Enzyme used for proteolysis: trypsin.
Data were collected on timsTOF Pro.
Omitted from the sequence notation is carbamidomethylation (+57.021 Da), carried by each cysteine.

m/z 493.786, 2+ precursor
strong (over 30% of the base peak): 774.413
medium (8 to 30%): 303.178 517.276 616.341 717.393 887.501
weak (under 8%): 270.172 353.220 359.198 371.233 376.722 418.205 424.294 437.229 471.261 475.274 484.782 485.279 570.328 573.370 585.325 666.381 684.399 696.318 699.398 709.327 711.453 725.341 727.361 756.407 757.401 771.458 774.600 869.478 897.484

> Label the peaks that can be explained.
y2 +QR: 303.178
y3 +D: 418.205
y4 +V: 517.276
y5 +V: 616.341
y6 +T: 717.393
y6²⁺: 359.198
y7 +G: 774.413
y8 +L: 887.501
b4: 371.233
b7 +VVD: 684.399
y7-H2O: 756.407
y8-H2O: 869.478
b4-H2O: 353.220
b7-H2O: 666.381
precursor-H2O²⁺: 484.782
precursor-NH3²⁺: 485.279

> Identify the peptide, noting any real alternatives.
VLGTVVDQR
Probability correct: 0.99
Other contenders: none in contention

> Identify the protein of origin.
Alanine--tRNA ligase (AM587_10007753, A0A0W8BYN0), residues 653 to 661; number of other genes with the same peptide: 4.